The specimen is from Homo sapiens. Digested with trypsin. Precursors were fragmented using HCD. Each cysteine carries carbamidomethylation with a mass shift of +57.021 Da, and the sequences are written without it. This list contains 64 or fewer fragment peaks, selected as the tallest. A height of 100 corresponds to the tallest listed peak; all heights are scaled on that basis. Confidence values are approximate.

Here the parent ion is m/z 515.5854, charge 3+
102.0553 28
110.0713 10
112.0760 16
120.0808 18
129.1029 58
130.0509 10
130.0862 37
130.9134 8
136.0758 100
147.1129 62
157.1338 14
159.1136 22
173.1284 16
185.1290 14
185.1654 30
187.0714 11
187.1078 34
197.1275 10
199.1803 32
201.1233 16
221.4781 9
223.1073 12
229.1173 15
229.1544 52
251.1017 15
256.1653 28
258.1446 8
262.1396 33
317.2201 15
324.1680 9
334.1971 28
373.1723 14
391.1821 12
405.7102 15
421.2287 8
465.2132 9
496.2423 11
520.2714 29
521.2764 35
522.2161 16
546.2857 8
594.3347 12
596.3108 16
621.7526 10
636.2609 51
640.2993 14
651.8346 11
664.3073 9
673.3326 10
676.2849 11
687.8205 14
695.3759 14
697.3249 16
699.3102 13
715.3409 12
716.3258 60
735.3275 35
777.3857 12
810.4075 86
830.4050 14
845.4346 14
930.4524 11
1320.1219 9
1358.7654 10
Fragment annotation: 147.1129 is y1, 262.1396 is y2, 391.1821 is y3, 522.2161 is y4, 636.2609 is y5, 735.3275 is y6, 687.8205 is y12^2+, 716.3258 is y13^2+, 596.3108 is b6, 695.3759 is b7, 810.4075 is b8, 405.7102 is b8^2+, 129.1029 is y1-18, 130.0862 is y1-17, 373.1723 is y3-18, 640.2993 is int. PRGDVD, 102.0553 is imm(E)
Candidate sequences:
- LGPRGDVDVNMEDK	firm
Mods: none | Calculated mass: 1543.7301 Da | Precursor mass error: +2.8 ppm | Intensity explained: 41% | Bond coverage: 10 of 13 | From protein: 1-phosphatidylinositol 4,5-bisphosphate phosphodiesterase gamma-2 (PLCG2, P16885) | Protein's organism: Homo sapiens